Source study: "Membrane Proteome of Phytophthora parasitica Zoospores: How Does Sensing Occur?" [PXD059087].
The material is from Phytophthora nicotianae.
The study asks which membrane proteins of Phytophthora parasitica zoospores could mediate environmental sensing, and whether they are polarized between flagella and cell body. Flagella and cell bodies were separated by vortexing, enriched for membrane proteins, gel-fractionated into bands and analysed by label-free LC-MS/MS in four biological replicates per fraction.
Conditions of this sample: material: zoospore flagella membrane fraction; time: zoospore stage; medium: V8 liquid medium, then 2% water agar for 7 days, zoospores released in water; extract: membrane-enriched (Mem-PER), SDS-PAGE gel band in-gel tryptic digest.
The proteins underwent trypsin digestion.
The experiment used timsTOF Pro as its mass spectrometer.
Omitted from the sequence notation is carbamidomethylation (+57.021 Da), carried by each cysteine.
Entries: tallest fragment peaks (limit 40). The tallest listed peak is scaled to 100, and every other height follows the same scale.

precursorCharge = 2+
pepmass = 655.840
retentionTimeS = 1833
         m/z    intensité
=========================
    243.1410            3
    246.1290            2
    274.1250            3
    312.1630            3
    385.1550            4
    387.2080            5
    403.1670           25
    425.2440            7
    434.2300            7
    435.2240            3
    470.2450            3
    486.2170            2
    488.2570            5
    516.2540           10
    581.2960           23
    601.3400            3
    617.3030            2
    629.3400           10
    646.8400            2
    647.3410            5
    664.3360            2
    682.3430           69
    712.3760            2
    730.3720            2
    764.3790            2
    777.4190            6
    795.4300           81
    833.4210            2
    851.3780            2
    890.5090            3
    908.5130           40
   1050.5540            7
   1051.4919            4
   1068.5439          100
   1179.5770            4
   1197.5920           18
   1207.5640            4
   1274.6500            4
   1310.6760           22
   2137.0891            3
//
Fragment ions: 434.2300 = y4, 581.2960 = y5 +F, 682.3430 = y6 +T, 795.4300 = y7 +L, 908.5130 = y8 +L, 1068.5439 = y9 +C, 1197.5920 = y10 +E, 403.1670 = b3 +LEC, 516.2540 = b4 +L, 629.3400 = b5 +L, 664.3360 = y6-H2O, 777.4190 = y7-H2O, 890.5090 = y8-H2O, 1179.5770 = y10-H2O, 385.1550 = b3-H2O, 712.3760 = b6-H2O, 488.2570 = a4, 601.3400 = a5, 646.8400 = parent-H2O++, 1310.6760 = parent, 246.1290 = internal CL-CO, 274.1250 = internal CL, 387.2080 = internal CLL
Proposed sequence: LECLLTFSEAK (confidence 0.99)
Modified residues: only the fixed ones | Elemental formula: C58H95N13O19S | Calculated mass: 1309.6588 Da | Backbone bonds with an ion: 7 of 10 | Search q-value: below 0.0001 | Observed mass: 1309.665 Da | Stretches of unproven order: S8-K11